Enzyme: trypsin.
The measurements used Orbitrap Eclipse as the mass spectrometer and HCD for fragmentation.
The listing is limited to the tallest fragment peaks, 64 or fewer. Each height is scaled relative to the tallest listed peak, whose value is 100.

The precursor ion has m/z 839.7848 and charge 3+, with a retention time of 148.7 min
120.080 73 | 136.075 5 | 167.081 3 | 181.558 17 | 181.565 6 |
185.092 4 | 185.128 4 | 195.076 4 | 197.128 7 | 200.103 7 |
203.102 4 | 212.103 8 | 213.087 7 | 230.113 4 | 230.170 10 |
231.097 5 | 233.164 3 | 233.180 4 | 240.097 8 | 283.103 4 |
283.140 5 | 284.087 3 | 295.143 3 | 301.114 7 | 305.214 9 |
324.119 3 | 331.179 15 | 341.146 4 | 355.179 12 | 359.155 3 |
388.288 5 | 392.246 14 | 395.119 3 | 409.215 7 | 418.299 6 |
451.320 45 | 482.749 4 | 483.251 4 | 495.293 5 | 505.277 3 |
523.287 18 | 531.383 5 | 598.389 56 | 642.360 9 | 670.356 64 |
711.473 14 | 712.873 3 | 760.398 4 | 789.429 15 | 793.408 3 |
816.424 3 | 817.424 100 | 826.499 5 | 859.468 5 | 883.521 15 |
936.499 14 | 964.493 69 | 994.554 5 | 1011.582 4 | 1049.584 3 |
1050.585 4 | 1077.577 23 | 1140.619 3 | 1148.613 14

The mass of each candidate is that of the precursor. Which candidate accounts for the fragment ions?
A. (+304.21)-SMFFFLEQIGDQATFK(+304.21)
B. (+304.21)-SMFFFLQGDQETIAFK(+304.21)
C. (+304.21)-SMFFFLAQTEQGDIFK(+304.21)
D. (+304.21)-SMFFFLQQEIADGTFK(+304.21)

C - (+304.21)-SMFFFLAQTEQGDIFK(+304.21). Count the b and y ions that match: 8 for A, 8 for B, 14 for C and 8 for D.

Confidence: 99%
Peak identities: immonium F at 120.08 | internal-LA at 185.13 | internal-AQ at 200.10 | internal-TE-CO at 203.10 | internal-QT-H2O at 212.10 | internal-TE-H2O at 213.09 | internal-QT at 230.11 | internal-TE at 231.10 | internal-FF at 295.14 | internal-QGD at 301.11 | cleaved tag at 305.21 | internal-QTE-H2O at 341.15 | internal-QTE at 359.16 | b1 at 392.25 | y1 at 451.32 | a2 at 495.29 | b2-H2O at 505.28 | b2 at 523.29 | y2 at 598.39 | a3 at 642.36 | b3 at 670.36 | y3 at 711.47 | a4 at 789.43 | b4 at 817.42 | y4 at 826.50 | y5 at 883.52 | a5 at 936.50 | b5 at 964.49 | y6-NH3 at 994.55 | y6 at 1011.58 | a6 at 1049.58 | a6 iso1 at 1050.59 | b6 at 1077.58 | y7 at 1140.62 | b7 at 1148.61